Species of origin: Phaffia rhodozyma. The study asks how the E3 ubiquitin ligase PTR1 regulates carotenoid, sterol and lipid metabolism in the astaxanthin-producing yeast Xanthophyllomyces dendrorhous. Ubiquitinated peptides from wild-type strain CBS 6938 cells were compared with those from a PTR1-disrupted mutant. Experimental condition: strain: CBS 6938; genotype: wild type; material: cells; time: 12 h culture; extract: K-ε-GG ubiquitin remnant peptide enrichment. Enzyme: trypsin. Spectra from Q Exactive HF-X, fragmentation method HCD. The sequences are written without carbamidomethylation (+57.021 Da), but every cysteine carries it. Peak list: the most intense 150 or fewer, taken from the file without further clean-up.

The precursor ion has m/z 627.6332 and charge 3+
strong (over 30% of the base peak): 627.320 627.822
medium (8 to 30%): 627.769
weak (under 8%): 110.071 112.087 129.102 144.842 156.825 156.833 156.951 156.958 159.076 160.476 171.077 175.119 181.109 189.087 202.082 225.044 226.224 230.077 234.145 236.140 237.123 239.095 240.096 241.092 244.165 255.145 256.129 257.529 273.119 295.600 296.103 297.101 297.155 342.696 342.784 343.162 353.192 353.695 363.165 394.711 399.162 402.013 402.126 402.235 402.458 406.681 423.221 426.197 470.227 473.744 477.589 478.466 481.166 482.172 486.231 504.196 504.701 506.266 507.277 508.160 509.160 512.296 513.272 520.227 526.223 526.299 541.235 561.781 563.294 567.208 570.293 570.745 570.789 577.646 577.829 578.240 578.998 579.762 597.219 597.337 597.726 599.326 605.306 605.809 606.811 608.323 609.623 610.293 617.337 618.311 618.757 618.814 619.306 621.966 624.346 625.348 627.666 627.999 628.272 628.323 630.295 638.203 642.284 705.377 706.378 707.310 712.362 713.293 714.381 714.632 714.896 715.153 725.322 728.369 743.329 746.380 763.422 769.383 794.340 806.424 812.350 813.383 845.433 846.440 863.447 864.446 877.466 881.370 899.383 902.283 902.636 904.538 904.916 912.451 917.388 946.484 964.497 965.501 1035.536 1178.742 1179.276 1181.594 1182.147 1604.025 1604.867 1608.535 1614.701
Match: SSSHAATTSSTGTPTTTASK (confident)
Chemical formula: C74H125N23O34; Calculated monoisotopic mass: 1879.8759 Da; Mass error: +1.0 ppm; Bond coverage: 11 of 19; Protein match: RNA helicase (A0A0F7SPM9); Location: 75-94; Organism: Phaffia rhodozyma; Measured neutral mass: 1879.878 Da; Stretches of unproven order: S1-H4, T16-A18, S19-K20
Fragment assignments: 110.071 Imm-H, 129.102 y(1)-H2O, 234.145 y(2), 256.129 int GTP, 353.192 y(7)++, 353.695 y(7)++ isotope, 363.165 b(8)-H2O++, 394.711 y(8)-H2O++, 399.162 b(4), 406.681 b(9)-H2O++, 423.221 y(9)-H2O++, 473.744 y(10)-H2O++, 507.277 y(5), 541.235 b(6), 608.323 y(6), 642.284 b(7), 705.377 y(7), 706.378 y(7) isotope, 725.322 b(8)-H2O, 743.329 b(8), 806.424 y(8), 812.350 b(9)-H2O, 845.433 y(9)-H2O, 846.440 y(9)-H2O isotope, 863.447 y(9), 864.446 y(9) isotope, 899.383 b(10)-H2O, 917.388 b(10), 946.484 y(10)-H2O, 964.497 y(10), 965.501 y(10) isotope